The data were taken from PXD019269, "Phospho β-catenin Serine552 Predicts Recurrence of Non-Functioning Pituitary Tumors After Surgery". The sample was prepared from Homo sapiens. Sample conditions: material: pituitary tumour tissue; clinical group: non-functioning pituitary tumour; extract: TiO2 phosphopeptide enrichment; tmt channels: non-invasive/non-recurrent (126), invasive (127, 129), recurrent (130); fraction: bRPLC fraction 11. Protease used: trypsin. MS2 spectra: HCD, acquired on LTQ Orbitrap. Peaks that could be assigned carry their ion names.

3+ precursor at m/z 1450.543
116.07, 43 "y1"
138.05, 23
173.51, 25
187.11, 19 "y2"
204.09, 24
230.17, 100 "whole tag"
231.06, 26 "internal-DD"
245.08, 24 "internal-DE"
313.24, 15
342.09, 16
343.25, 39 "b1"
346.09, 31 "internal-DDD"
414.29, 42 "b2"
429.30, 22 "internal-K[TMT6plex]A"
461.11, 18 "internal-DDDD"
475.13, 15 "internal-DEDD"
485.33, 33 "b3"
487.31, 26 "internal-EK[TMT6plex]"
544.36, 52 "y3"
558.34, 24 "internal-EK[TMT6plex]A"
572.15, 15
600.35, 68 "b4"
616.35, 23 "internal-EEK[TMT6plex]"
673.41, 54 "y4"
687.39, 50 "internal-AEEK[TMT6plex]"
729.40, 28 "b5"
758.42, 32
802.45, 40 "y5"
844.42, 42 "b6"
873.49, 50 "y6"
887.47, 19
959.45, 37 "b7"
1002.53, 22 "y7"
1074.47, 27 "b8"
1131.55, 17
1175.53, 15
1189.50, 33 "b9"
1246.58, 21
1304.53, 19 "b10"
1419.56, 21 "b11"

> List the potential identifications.
[TMT6plex]-LAADEDDDDDDEEDDDEDDDDDDFDDEEAEEK[TMT6plex]AP
Conf.: high
Also possible: none

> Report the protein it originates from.
Nucleophosmin (NPM1, P06748), residues 158 to 191.

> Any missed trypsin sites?
The enzyme failed to cut after K32, giving a count of 1.

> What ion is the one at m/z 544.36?
The signal at m/z 544.36 is annotated y3: the last 3 residues (KAP), charge 1+.